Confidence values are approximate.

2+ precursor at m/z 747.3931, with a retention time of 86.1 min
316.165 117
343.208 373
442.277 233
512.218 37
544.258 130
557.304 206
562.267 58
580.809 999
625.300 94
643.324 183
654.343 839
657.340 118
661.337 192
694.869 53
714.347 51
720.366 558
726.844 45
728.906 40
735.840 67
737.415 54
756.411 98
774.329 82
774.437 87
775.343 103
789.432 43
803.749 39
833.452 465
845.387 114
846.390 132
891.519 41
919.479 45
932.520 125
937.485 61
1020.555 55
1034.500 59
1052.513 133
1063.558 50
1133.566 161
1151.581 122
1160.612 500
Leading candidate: VSFPMVIYN(+0.98)VPAR
Confidence in the match: 0.99
Calculated monoisotopic mass: 1492.7748 Da; Mass error: -2.1 ppm; Share of listed intensity explained: 82%; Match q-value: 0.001; Residues the ladder does not order: V1-S2, P11-R13
Assigned peaks:
316.165 117 b3-H2O
343.208 373 y3
442.277 233 y4
512.218 37 n/a
544.258 130 b5-H2O
557.304 206 y5
562.267 58 b5
580.809 999 y10(2+)
625.300 94 n/a
643.324 183 b6-H2O
654.343 839 y11(2+)
657.340 118 n/a
661.337 192 b6
694.869 53 n/a
714.347 51 n/a
720.366 558 y6
726.844 45 n/a
728.906 40 n/a
735.840 67 n/a
737.415 54 n/a
756.411 98 b7-H2O
774.329 82 n/a
774.437 87 n/a
775.343 103 n/a
789.432 43 n/a
803.749 39 n/a
833.452 465 y7
845.387 114 n/a
846.390 132 n/a
891.519 41 n/a
919.479 45 b8-H2O
932.520 125 y8
937.485 61 b8
1020.555 55 n/a
1034.500 59 b9-H2O
1052.513 133 b9
1063.558 50 y9
1133.566 161 b10-H2O
1151.581 122 b10
1160.612 500 y10

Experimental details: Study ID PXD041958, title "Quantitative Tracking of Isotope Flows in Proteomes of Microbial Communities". Sample conditions: organism: acid mine drainage microbial community; material: biofilm; time: time point 0; setting: laboratory bioreactor, 40 °C, aerobic. Enzyme: trypsin. Tandem mass spectra were obtained on LTQ Orbitrap Velos by means of CID fragmentation.